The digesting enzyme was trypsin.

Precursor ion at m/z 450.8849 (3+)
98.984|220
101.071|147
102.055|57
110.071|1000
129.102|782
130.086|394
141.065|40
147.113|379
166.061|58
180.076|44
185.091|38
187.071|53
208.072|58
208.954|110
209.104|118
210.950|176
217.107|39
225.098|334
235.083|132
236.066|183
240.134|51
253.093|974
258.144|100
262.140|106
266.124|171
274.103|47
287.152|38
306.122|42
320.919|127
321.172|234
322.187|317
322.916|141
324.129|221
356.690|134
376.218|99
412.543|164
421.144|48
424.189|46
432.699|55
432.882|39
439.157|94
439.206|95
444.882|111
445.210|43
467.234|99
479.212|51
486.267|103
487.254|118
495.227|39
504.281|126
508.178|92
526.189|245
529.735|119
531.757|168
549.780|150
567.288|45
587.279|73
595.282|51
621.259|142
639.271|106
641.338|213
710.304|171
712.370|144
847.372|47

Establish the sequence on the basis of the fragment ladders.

The precursor has m/z 450.8849 and charge 3+, which gives a neutral mass of 1349.633 Da.

y series read C-terminus first; origin at water plus a proton (19.018):
y1 147.113: +128.095 = K
y3 376.218: +229.105 = a gap (could be Q + T, in either order)
y4 504.281: +128.063 = Q
y5 641.338: +137.057 = H
y6 712.370: +71.032 = A
Beyond the last y ion, up to the whole peptide (MH+): 638.27 = residues left unassigned

b series, read from the N-terminus, beginning at a proton (1.007):
b2 253.093: +252.086 = a gap (could be D + H, in either order)
b3 324.129: +71.036 = A
b4 439.157: +115.028 = D
b5 526.189: +87.032 = S
b6 639.271: +113.082 = L/I
b7 710.304: +71.033 = A
b8 847.372: +137.068 = H

So far the sequence reads [gap 252.086]ADSLAHQ[gap 229.105]K, with masses in place of the unread parts. L stands for leucine or isoleucine, which have the same mass.

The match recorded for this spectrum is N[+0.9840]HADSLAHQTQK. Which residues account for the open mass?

Gap 252.086 -> N[+0.9840]H (252.086)
Gap 229.105 -> TQ (229.106)
Total: 1349.632 Da calculated, 1349.633 Da from the precursor.

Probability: 99%
Peak annotations: 101.071 = immonium Q, 110.071 = immonium H, 129.102 = y1-H2O, 130.086 = y1-NH3, 147.113 = y1, 187.071 = int AD, 209.104 = int HA, 225.098 = a2, 235.083 = b2-H2O, 236.066 = b2-NH3, 253.093 = b2, 258.144 = y2-NH3, 266.124 = int HQ, 274.103 = int ADS, 306.122 = b3-H2O, 321.172 = y5++, 322.187 = int LAH, 324.129 = b3, 356.690 = y6++, 376.218 = y3, 412.543 = y11+++, 421.144 = b4-H2O, 424.189 = b8++, 439.157 = b4, 444.882 = prec-H2O+++, 445.210 = prec-NH3+++, 479.212 = b9-H2O++, 486.267 = y4-H2O, 487.254 = y4-NH3, 504.281 = y4, 508.178 = b5-H2O, 526.189 = b5, 529.735 = b10-H2O++, 549.780 = y10++, 621.259 = b6-H2O, 639.271 = b6, 641.338 = y5, 710.304 = b7, 712.370 = y6, 847.372 = b8